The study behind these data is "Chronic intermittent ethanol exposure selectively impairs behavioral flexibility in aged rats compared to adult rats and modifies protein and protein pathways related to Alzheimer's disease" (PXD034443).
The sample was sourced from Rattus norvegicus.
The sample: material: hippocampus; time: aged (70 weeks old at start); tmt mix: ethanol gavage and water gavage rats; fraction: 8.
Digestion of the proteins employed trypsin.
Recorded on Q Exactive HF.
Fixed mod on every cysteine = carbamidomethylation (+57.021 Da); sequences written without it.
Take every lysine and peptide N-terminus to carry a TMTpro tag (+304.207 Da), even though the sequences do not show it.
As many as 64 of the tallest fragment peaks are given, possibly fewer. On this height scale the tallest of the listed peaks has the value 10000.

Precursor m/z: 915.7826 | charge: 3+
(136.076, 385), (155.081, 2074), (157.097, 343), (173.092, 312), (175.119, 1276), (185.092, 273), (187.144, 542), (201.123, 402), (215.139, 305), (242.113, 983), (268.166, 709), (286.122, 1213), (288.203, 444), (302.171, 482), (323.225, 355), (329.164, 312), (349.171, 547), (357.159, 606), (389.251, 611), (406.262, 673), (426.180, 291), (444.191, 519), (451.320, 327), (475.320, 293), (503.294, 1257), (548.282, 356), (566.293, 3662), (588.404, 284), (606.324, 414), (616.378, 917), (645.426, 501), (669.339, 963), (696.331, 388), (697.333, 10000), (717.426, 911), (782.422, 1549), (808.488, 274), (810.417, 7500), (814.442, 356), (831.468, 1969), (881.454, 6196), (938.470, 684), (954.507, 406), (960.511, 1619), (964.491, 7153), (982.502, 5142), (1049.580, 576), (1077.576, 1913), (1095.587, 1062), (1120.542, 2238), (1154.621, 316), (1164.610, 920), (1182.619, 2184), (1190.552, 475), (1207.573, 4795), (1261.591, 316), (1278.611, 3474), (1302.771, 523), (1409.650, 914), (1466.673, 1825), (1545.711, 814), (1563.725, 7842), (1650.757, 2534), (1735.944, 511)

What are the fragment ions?
mz,ion
175.119,y1 +R
288.203,y2 +L
389.251,y3 +T
503.294,y4 +N
616.378,y5 +L
717.426,y6 +T
831.468,y7 +N
960.511,y8 +E
1120.542,y9 +C
1207.573,y10 +S
1278.611,y11 +A
1409.650,y12 +M
1466.673,y13 +G
1563.725,y14 +P
1650.757,y15 +S
406.262,b1 +T
566.293,b2 +C
697.333,b3 +M
810.417,b4 +I
881.454,b5 +A
982.502,b6 +T
1095.587,b7 +I
1182.619,b8 +S
814.442,y7-NH3
1190.552,y10-NH3
1261.591,y11-NH3
696.331,y12-H2O²⁺
1545.711,y14-H2O
548.282,b2-H2O
964.491,b6-H2O
1077.576,b7-H2O
1164.610,b8-H2O
669.339,a3
782.422,a4
954.507,a6
1154.621,a8
155.081,internal-PG
157.097,internal-SP-CO
173.092,internal-AT
185.092,internal-SP
187.144,internal-TI-CO
201.123,internal-IS
215.139,internal-TI
242.113,internal-SPG
286.122,internal-PGM
302.171,internal-TIS
357.159,internal-PGMA
444.191,internal-PGMAS

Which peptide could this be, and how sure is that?
TCMIATISPGMASCENTLNTLR
ID confidence: 0.99
Not ruled out: nothing close

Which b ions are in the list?
b1, b2, b3, b4, b5, b6, b7 and b8.